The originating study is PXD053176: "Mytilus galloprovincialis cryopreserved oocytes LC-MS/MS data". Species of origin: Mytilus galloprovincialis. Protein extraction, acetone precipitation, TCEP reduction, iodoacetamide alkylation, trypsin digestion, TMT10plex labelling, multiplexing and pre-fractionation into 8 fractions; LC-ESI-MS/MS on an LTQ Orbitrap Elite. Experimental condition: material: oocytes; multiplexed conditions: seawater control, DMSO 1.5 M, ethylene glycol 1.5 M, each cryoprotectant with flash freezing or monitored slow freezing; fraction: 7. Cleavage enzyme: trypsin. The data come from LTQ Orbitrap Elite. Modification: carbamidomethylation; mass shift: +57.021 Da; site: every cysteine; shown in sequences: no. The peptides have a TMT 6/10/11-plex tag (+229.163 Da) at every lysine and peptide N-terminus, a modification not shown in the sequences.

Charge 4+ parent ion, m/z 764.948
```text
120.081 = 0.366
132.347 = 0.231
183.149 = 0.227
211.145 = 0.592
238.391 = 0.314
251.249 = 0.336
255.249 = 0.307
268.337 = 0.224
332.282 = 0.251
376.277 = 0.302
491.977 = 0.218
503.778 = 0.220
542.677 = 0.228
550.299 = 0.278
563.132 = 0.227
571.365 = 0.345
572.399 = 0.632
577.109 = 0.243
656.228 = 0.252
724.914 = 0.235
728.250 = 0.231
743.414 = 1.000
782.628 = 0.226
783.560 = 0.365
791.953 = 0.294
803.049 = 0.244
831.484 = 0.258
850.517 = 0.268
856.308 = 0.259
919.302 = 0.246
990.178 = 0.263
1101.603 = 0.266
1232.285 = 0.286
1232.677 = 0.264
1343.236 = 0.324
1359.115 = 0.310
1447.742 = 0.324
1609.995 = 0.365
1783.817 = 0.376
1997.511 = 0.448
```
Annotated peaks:
y1	376.28
y3	572.40
y13	1610.00
b3	571.37
b5	743.41
b9	1232.68
b11	1447.74
F immonium	120.08
Assignment: DIIGDLQFTSQPLILSATLQTPVK
Confidence in the match: fairly confident, 90%
Other possibilities: nothing close
Molecular formula: C134[13C]8H236N30[15N]2O41
Bond coverage: 6 of 23
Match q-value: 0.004
Protein match: Vitellinogen open beta-sheet domain-containing protein (MGAL_10B011716, A0A8B6HL13)
Neutral mass: 3055.763 Da